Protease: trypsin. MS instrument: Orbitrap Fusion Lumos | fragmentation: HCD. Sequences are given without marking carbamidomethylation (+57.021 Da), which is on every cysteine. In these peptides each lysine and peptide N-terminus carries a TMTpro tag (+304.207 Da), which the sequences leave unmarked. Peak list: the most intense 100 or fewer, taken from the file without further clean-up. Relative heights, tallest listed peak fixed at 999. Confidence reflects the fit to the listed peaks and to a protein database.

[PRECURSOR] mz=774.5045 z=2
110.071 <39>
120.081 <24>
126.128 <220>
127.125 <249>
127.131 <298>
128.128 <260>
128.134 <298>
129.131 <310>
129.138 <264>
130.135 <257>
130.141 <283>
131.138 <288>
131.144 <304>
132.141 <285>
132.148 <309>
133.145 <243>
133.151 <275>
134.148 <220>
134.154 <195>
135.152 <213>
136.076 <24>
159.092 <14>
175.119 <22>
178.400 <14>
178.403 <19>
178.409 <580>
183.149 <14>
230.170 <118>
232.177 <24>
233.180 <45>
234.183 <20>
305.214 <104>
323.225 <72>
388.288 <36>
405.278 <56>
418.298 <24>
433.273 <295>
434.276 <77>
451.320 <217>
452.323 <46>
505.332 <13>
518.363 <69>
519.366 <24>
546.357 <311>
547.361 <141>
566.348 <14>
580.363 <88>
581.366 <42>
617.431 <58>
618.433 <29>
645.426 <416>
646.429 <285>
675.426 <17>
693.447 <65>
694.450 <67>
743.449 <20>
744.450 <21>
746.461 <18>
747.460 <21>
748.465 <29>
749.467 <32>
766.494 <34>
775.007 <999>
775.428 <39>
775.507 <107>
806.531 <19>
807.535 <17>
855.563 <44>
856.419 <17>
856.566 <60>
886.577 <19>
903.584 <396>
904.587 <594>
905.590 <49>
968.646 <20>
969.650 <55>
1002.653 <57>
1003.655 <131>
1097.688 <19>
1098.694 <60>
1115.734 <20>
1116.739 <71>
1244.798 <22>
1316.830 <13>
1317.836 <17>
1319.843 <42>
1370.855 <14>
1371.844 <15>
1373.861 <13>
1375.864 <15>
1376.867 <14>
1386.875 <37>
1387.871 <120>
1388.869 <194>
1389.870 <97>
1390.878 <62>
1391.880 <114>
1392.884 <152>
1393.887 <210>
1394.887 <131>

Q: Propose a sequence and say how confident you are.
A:
1) QIVPLLEK	0.99

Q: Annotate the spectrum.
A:
| m/z | ion |
|---|---|
| 126.128 | tag reporter |
| 127.125 | tag reporter |
| 127.131 | tag reporter |
| 128.128 | tag reporter |
| 128.134 | tag reporter |
| 129.131 | tag reporter |
| 129.138 | tag reporter |
| 130.135 | tag reporter |
| 130.141 | tag reporter |
| 131.138 | tag reporter |
| 131.144 | tag reporter |
| 132.141 | tag reporter |
| 132.148 | tag reporter |
| 133.145 | tag reporter |
| 133.151 | tag reporter |
| 134.148 | tag reporter |
| 134.154 | tag reporter |
| 135.152 | tag reporter |
| 305.214 | intact tag |
| 405.278 | a1 |
| 433.273 | b1 |
| 434.276 | b1 M+1 |
| 451.320 | y1 |
| 452.323 | y1 M+1 |
| 518.363 | a2 |
| 519.366 | a2 M+1 |
| 546.357 | b2 |
| 547.361 | b2 M+1 |
| 580.363 | y2 |
| 581.366 | y2 M+1 |
| 617.431 | a3 |
| 618.433 | a3 M+1 |
| 645.426 | b3 |
| 646.429 | b3 M+1 |
| 693.447 | y3 |
| 806.531 | y4 |
| 807.535 | y4 M+1 |
| 855.563 | b5 |
| 903.584 | y5 |
| 968.646 | b6 |
| 1002.653 | y6 |
| 1097.688 | b7 |
| 1115.734 | y7 |